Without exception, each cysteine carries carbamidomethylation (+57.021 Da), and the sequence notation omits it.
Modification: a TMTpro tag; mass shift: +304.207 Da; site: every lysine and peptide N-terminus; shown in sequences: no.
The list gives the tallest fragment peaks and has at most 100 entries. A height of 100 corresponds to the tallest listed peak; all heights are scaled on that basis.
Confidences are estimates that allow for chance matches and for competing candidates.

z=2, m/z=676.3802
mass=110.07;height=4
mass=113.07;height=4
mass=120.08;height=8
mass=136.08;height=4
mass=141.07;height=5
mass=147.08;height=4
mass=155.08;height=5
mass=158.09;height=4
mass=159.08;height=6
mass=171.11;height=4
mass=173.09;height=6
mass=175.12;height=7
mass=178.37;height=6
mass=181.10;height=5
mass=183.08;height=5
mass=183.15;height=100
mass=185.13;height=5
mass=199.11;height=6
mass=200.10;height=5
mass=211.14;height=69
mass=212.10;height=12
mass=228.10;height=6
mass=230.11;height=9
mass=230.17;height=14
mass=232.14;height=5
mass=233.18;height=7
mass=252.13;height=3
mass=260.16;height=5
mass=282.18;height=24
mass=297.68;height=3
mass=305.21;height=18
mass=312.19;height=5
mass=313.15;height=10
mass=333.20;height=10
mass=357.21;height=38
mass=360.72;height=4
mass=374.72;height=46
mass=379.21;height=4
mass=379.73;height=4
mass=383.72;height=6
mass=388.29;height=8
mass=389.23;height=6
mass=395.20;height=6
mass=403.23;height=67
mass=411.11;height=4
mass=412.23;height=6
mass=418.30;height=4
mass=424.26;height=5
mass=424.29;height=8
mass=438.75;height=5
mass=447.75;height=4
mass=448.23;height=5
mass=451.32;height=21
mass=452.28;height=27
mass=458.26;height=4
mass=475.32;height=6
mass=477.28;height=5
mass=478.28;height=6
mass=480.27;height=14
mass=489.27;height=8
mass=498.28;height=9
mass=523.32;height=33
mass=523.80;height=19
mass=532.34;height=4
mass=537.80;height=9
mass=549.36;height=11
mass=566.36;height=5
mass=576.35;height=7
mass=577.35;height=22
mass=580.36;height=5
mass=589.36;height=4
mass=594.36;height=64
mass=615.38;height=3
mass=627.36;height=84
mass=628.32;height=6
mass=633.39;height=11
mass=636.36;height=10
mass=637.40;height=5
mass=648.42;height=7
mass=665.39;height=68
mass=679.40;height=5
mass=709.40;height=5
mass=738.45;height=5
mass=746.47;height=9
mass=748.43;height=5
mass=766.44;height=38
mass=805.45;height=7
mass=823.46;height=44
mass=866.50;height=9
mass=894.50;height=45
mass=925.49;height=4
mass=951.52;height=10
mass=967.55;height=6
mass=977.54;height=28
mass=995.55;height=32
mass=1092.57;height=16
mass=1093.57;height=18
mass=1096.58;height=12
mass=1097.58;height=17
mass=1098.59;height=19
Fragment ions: 665.39 -> b_4 | 594.36 -> b_3 | 894.50 -> b_7 | 823.46 -> b_6 | 357.21 -> y_4 | 766.44 -> b_5 | 523.32 -> b_2 | 995.55 -> b_8 | 977.54 -> b_8-H2O | 452.28 -> b_1 | 282.18 -> internal PIA | 305.21 -> cleaved tag | 212.10 -> internal ATG-H2O | 866.50 -> a_7 | 230.11 -> internal ATG | 120.08 -> F immonium | 424.29 -> a_1 | 576.35 -> b_3-H2O | 805.45 -> b_6-H2O | 967.55 -> a_8 | 312.19 -> internal TPI | 637.40 -> a_4 | 566.36 -> a_3 | 260.16 -> y_3 | 738.45 -> a_5 | 748.43 -> b_5-H2O | 458.26 -> y_5 | 147.08 -> y_2
Rank 1: FAAATGATPIAG
P(correct): 0.99
Formula: C55[13C]7H99N13[15N]2O18 | Theoretical neutral mass: 1350.7468 Da | Error: -0.7 ppm | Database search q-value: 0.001 | Organism: Mus musculus | Precursor neutral mass: 1350.746 Da | Cleavage: one end was not made by the enzyme | Residues the ladder does not order: A11-G12

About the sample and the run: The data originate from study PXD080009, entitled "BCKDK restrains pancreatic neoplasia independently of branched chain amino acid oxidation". organism=Mus musculus. The digestion used trypsin. Instrument: Orbitrap Fusion Lumos, HCD.